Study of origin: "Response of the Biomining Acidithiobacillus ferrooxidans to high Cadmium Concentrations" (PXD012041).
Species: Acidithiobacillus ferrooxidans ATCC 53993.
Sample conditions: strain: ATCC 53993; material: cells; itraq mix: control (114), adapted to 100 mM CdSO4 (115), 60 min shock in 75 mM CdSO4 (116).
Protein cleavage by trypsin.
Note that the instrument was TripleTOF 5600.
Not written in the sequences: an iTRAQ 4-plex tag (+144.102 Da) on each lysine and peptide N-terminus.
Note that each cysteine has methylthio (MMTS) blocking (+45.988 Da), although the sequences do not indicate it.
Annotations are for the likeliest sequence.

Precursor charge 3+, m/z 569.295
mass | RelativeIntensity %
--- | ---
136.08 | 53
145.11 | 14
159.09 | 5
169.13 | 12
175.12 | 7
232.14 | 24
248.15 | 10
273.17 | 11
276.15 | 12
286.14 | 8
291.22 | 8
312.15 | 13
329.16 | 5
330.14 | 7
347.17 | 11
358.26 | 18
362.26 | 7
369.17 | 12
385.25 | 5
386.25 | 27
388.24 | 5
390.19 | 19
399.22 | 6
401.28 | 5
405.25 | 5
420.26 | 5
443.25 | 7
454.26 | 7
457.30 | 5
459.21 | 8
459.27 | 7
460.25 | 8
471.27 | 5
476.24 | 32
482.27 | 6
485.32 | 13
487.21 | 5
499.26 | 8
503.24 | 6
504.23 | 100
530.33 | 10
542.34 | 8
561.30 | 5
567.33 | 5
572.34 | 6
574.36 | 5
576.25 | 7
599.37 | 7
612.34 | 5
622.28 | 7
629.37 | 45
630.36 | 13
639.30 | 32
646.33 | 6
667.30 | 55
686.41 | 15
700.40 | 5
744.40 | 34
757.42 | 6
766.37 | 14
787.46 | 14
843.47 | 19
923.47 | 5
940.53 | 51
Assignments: 136.08 (immonium Y); 145.11 (cleaved tag); 175.12 (y1+); 232.14 (y2+); 248.15 (a1+); 276.15 (b1+); 286.14 (internal DGL); 329.16 (y3-NH3+); 390.19 (b2+); 459.27 (y4+); 476.24 (a3+); 487.21 (b3-NH3+); 504.23 (b3+); 612.34 (y6-NH3+); 629.37 (y6+); 639.30 (a4+); 667.30 (b4+); 744.40 (y7+); 766.37 (b5+); 843.47 (y8+); 940.53 (y9+)
Best match: MNNYVPVDGLLNGR (0.99)
Modified residues: only the fixed ones; Protein match: Putative glucose/ribitol short chain dehydrogenase (sdrA, Q9KIW5); Taxon: Acidithiobacillus ferrooxidans; Neutral mass: 1704.863 Da